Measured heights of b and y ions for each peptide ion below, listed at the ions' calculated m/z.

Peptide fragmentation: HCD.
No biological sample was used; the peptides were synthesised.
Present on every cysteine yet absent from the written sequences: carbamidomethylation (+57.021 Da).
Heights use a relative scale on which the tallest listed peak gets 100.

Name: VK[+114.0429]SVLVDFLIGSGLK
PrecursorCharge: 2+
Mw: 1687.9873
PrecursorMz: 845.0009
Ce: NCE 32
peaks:
147.113 : 5 (y1)
260.197 : 2 (y2)
317.218 : 6 (y3)
342.214 : 24 (b2)
404.250 : 8 (y4)
429.246 : 23 (b3)
461.272 : 36 (y5)
528.314 : 7 (b4)
574.356 : 19 (y6)
641.398 : 12 (b5)
687.440 : 11 (y7)
740.466 : 6 (b6)
795.467 : 10 (y14^2+)
834.508 : 18 (y8)
855.493 : 2 (b7)
949.535 : 40 (y9)
1002.562 : 3 (b8)
1048.604 : 44 (y10)
1115.646 : 4 (b9)
1161.688 : 53 (y11)
1228.730 : 1 (b10)
1260.756 : 28 (y12)
1347.788 : 100 (y13)
END

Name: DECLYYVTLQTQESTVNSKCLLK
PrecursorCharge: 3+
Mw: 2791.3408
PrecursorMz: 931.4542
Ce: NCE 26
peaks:
245.077 : 10 (b2)
260.197 : 3 (y2)
373.281 : 3 (y3)
405.107 : 51 (b3)
518.192 : 21 (b4)
533.312 : 3 (y4)
681.255 : 13 (b5)
818.422 : 18 (y14^2+)
844.318 : 10 (b6)
874.964 : 21 (y15^2+)
925.488 : 74 (y16^2+)
943.387 : 5 (b7)
975.022 : 54 (y17^2+)
1056.554 : 100 (y18^2+)
1138.086 : 87 (y19^2+)
1149.630 : 8 (y10)
1194.628 : 23 (y20^2+)
1274.643 : 8 (y21^2+)
1278.672 : 3 (y11)
1507.778 : 8 (y13)
END

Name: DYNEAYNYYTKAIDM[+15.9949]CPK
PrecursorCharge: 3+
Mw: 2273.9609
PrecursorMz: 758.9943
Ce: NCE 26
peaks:
244.166 : 14 (y2)
279.098 : 60 (b2)
393.140 : 30 (b3)
404.196 : 5 (y3)
489.741 : 5 (y8^2+)
522.183 : 25 (b4)
540.265 : 5 (y9^2+)
551.232 : 39 (y4)
593.220 : 12 (b5)
621.797 : 13 (y10^2+)
666.259 : 27 (y5)
703.328 : 14 (y11^2+)
756.284 : 5 (b6)
760.350 : 100 (y12^2+)
779.343 : 16 (y6)
841.881 : 84 (y13^2+)
850.380 : 21 (y7)
877.400 : 81 (y14^2+)
941.921 : 47 (y15^2+)
978.475 : 6 (y8)
998.943 : 68 (y16^2+)
1033.390 : 1 (b8)
1079.522 : 8 (y9)
1242.586 : 5 (y10)
END

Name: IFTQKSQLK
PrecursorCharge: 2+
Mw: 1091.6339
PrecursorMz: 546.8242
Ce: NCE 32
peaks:
147.113 : 20 (y1)
260.197 : 10 (y2)
261.160 : 34 (b2)
362.207 : 5 (b3)
366.224 : 1 (y6^2+)
388.255 : 4 (y3)
416.748 : 42 (y7^2+)
473.771 : 1 (b8^2+)
475.287 : 27 (y4)
490.282 : 64 (y8^2+)
603.382 : 31 (y5)
731.441 : 21 (y6)
832.489 : 100 (y7)
946.536 : 4 (b8)
979.557 : 24 (y8)
END

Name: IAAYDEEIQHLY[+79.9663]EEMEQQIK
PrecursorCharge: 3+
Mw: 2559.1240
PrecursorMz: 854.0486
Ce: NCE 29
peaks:
147.113 : 4 (y1)
185.128 : 78 (b2)
256.166 : 26 (b3)
260.197 : 4 (y2)
645.357 : 5 (y5)
764.331 : 14 (y11^2+)
776.397 : 6 (y6)
884.902 : 18 (y13^2+)
905.440 : 5 (y7)
949.424 : 12 (y14^2+)
1013.945 : 21 (y15^2+)
1034.482 : 7 (y8)
1071.458 : 69 (y16^2+)
1152.990 : 47 (y17^2+)
1188.509 : 100 (y18^2+)
1224.027 : 44 (y19^2+)
1277.512 : 7 (y9)
1390.596 : 14 (y10)
END

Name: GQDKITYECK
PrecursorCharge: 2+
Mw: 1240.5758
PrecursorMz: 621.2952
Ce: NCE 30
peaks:
147.113 : 24 (y1)
307.143 : 98 (y2)
429.209 : 9 (b4)
436.186 : 43 (y3)
592.784 : 44 (y9^2+)
599.249 : 100 (y4)
643.341 : 31 (b6)
806.404 : 16 (b7)
935.447 : 16 (b8)
1095.478 : 8 (b9)
END

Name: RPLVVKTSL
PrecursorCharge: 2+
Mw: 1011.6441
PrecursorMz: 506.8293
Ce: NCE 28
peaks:
132.102 : 7 (y1)
219.134 : 35 (y2)
320.182 : 17 (y3)
347.242 : 2 (b6^2+)
367.245 : 10 (b3)
380.252 : 8 (y7^2+)
397.766 : 41 (b7^2+)
428.779 : 3 (y8^2+)
441.282 : 41 (b8^2+)
448.277 : 12 (y4)
466.314 : 22 (b4)
547.345 : 6 (y5)
565.382 : 46 (b5)
693.477 : 100 (b6)
794.525 : 28 (b7)
856.550 : 8 (y8)
881.557 : 2 (b8)
END

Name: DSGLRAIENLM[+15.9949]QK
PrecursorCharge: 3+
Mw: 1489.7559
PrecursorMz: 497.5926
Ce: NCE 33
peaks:
147.113 : 15 (y1)
203.066 : 35 (b2)
260.088 : 3 (b3)
265.140 : 2 (b5^2+)
268.149 : 2 (y4^2+)
275.171 : 17 (y2)
300.659 : 6 (b6^2+)
421.722 : 1 (b8^2+)
422.207 : 34 (y3)
529.273 : 9 (b5)
535.291 : 18 (y4)
559.803 : 11 (y9^2+)
600.310 : 30 (b6)
616.345 : 11 (y10^2+)
644.856 : 100 (y11^2+)
649.334 : 31 (y5)
688.372 : 16 (y12^2+)
713.394 : 19 (b7)
778.376 : 19 (y6)
842.437 : 13 (b8)
891.460 : 2 (y7)
956.480 : 10 (b9)
962.498 : 1 (y8)
1069.564 : 1 (b10)
END

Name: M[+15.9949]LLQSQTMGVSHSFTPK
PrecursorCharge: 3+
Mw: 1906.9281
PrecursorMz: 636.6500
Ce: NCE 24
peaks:
244.166 : 17 (y2)
261.127 : 42 (b2)
345.213 : 4 (y3)
374.211 : 34 (b3)
402.206 : 4 (y7^2+)
451.740 : 1 (y8^2+)
480.251 : 6 (y9^2+)
502.269 : 7 (b4)
545.771 : 3 (y10^2+)
579.314 : 3 (y5)
589.301 : 1 (b5)
596.295 : 11 (y11^2+)
660.324 : 7 (y12^2+)
703.840 : 42 (y13^2+)
716.373 : 4 (y6)
717.360 : 1 (b6)
767.870 : 63 (y14^2+)
803.405 : 13 (y7)
818.408 : 3 (b7)
824.412 : 93 (y15^2+)
832.892 : 100 (b15^2+)
880.954 : 7 (y16^2+)
959.495 : 14 (y9)
1090.535 : 4 (y10)
1191.583 : 3 (y11)
1192.570 : 3 (b11)
1406.673 : 3 (y13)
END

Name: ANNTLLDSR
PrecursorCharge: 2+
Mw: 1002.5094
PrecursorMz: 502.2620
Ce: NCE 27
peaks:
175.119 : 3 (y1)
186.087 : 55 (b2)
262.151 : 78 (y2)
300.130 : 12 (b3)
377.178 : 41 (y3)
401.178 : 14 (b4)
409.722 : 4 (y7^2+)
466.743 : 5 (y8^2+)
490.262 : 100 (y4)
514.262 : 6 (b5)
603.346 : 89 (y5)
627.346 : 1 (b6)
704.394 : 53 (y6)
818.437 : 68 (y7)
932.480 : 2 (y8)
END

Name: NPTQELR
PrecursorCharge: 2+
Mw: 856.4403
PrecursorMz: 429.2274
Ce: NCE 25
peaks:
175.119 : 14 (y1)
212.103 : 17 (b2)
273.156 : 2 (y4^2+)
288.203 : 22 (y2)
313.151 : 4 (b3)
323.680 : 9 (y5^2+)
372.206 : 100 (y6^2+)
417.246 : 27 (y3)
545.304 : 41 (y4)
646.352 : 39 (y5)
743.405 : 8 (y6)
END

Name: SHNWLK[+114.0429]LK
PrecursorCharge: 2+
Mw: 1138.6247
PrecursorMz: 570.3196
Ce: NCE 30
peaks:
147.113 : 17 (y1)
225.098 : 100 (b2)
260.197 : 11 (y2)
339.141 : 20 (b3)
502.335 : 21 (y3)
525.220 : 9 (b4)
526.804 : 29 (y7^2+)
615.419 : 21 (y4)
638.305 : 11 (b5)
801.498 : 29 (y5)
880.442 : 7 (b6)
915.541 : 81 (y6)
993.526 : 6 (b7)
END

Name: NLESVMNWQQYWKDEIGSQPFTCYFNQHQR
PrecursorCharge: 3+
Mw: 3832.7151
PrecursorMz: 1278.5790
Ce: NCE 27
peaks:
175.119 : 10 (y1)
228.134 : 29 (b2)
303.178 : 12 (y2)
357.177 : 21 (b3)
440.236 : 12 (y3)
444.209 : 14 (b4)
543.277 : 10 (b5)
568.295 : 7 (y4)
627.278 : 10 (y9^2+)
674.318 : 7 (b6)
682.338 : 14 (y5)
749.338 : 100 (y11^2+)
788.361 : 5 (b7)
813.368 : 7 (y12^2+)
829.406 : 12 (y6)
856.884 : 7 (y13^2+)
885.394 : 29 (y14^2+)
941.936 : 10 (y15^2+)
974.440 : 10 (b8)
976.436 : 10 (b15^2+)
992.470 : 12 (y7)
1006.458 : 7 (y16^2+)
1032.978 : 5 (b16^2+)
1061.489 : 5 (b17^2+)
1063.971 : 7 (y17^2+)
1102.499 : 2 (b9)
1105.005 : 2 (b18^2+)
1128.019 : 14 (y18^2+)
1152.500 : 14 (y8)
1169.034 : 5 (b19^2+)
1221.058 : 12 (y19^2+)
1230.557 : 5 (b10)
1253.548 : 17 (y9)
1302.590 : 12 (y20^2+)
1366.619 : 10 (y21^2+)
1393.620 : 7 (b11)
1400.616 : 5 (y10)
1421.634 : 2 (b23^2+)
1430.648 : 10 (y22^2+)
1497.669 : 55 (y11)
1523.688 : 12 (y23^2+)
1580.710 : 17 (y24^2+)
1625.728 : 2 (y12)
1646.230 : 19 (y25^2+)
1695.764 : 5 (y26^2+)
1739.280 : 7 (y27^2+)
1769.781 : 7 (y14)
1803.801 : 7 (y28^2+)
END

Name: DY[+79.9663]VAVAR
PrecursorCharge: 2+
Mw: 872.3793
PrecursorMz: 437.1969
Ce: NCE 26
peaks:
175.119 : 15 (y1)
246.156 : 38 (y2)
345.224 : 33 (y3)
359.064 : 89 (b2)
416.262 : 100 (y4)
458.132 : 24 (b3)
515.330 : 95 (y5)
529.169 : 12 (b4)
758.360 : 6 (y6)
END